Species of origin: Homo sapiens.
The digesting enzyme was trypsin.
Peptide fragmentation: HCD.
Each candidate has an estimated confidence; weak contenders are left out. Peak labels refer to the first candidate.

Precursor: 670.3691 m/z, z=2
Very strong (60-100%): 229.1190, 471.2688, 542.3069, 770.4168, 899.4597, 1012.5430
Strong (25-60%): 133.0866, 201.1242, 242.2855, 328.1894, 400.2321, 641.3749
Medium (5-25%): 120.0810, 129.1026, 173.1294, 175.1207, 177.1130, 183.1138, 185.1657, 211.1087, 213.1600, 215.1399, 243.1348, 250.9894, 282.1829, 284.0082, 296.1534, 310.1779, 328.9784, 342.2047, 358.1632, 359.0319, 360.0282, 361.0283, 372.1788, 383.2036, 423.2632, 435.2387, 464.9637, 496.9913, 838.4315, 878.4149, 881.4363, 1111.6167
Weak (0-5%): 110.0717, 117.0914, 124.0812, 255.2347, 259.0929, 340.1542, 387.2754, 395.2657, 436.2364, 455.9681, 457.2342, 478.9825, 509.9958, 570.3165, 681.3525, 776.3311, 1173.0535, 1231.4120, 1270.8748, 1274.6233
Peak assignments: 175.1207 -> y1, 400.2321 -> y3, 471.2688 -> y4, 542.3069 -> y5, 641.3749 -> y6, 770.4168 -> y7, 899.4597 -> y8, 1012.5430 -> y9, 1111.6167 -> y10, 229.1190 -> b2, 328.1894 -> b3, 570.3165 -> b5, 383.2036 -> y3-17, 211.1087 -> b2-18, 310.1779 -> b3-18, 423.2632 -> b4-18, 681.3525 -> b6-18, 201.1242 -> a2, 185.1657 -> internal VI-28, 213.1600 -> internal VI, 215.1399 -> internal IE-28, 243.1348 -> internal IE, 259.0929 -> internal EE, 340.1542 -> internal EEV-18, 342.2047 -> internal VIE, 358.1632 -> internal EEV, 372.1788 -> internal IEE
Top hit: EVVIEEVAAPQR [secure]
Modified residues: none
Chemical formula: C58H98N16O20
Intensity explained: 71%
Source protein: Kelch-like protein 34 (KLHL34, Q8N239)
Position in protein: 292-303
Organism: Homo sapiens